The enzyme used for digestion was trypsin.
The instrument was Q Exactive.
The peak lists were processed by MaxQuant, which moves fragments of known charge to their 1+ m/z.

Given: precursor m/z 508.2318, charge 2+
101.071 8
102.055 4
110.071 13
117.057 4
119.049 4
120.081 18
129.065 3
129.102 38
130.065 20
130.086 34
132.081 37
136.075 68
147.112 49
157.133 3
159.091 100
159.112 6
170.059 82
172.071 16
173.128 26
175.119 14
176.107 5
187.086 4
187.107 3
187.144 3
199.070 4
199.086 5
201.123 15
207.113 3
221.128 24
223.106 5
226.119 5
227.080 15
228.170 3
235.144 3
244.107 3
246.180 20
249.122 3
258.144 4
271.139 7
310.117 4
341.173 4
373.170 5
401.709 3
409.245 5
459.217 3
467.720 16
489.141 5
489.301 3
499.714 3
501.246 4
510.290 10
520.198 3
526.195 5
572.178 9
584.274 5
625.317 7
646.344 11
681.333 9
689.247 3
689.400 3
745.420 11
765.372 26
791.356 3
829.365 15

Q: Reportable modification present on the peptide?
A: Yes, list oxidation on M3.

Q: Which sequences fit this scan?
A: WGM[Oxidation]DTYVK (0.99)

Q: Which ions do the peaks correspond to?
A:
- y1, 147.112
- y2, 246.180
- y3, 409.245
- y4, 510.290
- y5, 625.317
- y7, 829.365
- b2, 244.107
- y1-H2O, 129.102
- y1-NH3, 130.086
- y2-H2O, 228.170
- y7-CH4SO, 765.372
- prec-NH3++, 499.714
- Imm-Y, 136.075
- Imm-W, 159.091

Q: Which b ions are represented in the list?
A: b2.